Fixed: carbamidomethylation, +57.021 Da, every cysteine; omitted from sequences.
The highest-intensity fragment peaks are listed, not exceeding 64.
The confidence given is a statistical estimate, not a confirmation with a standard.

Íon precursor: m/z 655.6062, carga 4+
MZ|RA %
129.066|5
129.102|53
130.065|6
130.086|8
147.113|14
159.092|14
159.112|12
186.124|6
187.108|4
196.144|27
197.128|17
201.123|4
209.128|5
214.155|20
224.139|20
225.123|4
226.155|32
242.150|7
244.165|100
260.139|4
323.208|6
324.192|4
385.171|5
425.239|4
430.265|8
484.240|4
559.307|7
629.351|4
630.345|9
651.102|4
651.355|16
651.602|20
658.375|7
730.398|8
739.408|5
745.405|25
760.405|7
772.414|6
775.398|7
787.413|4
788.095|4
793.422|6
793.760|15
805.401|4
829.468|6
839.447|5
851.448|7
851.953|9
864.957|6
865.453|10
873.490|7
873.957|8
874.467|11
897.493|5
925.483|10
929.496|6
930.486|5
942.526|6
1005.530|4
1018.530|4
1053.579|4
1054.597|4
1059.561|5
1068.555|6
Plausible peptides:
1. QLVTGRTWKGTAFGGWKSVESVPK, good, 90%
Modifications: none | Molecular formula: C120H187N33O33 | Calculated monoisotopic mass: 2618.3969 Da | Backbone bonds with an ion: 11 of 23 | Source protein: Alcohol dehydrogenase class-3 (ADH5, P11766) | Position in protein: 307-330 | Observed mass: 2618.396 Da | Residues the ladder does not order: Q1-L2, T4-W8, G10-W16, S21-V22
Ions assigned: 129.102 = y1-H2O, 130.086 = y1-NH3, 147.113 = y1, 159.092 = immonium W, 159.112 = internal SV-CO, 186.124 = internal KG, 187.108 = internal SV, 197.128 = internal VP, 201.123 = internal VT, 214.155 = a2, 224.139 = b2-H2O, 225.123 = b2-NH3, 226.155 = y2-H2O, 242.150 = b2, 244.165 = y2, 323.208 = b3-H2O, 324.192 = b3-NH3, 425.239 = b4-NH3, 430.265 = y4, 559.307 = y5, 651.102 = precursor-H2O^4+, 651.355 = precursor-NH3^4+, 651.602 = precursor-NH3^4+ isotope, 658.375 = y6, 739.408 = b7-NH3, 745.405 = y7, 760.405 = y21^3+, 775.398 = y15^2+, 793.422 = y22^3+, 793.760 = y22^3+ isotope, 839.447 = y16^2+, 864.957 = b16-H2O^2+, 865.453 = b16-NH3^2+, 873.957 = b16^2+, 925.483 = b8-NH3, 929.496 = b17-NH3^2+, 942.526 = b8, 1053.579 = b9-NH3

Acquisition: Species sampled: Homo sapiens. Fragmentation | HCD.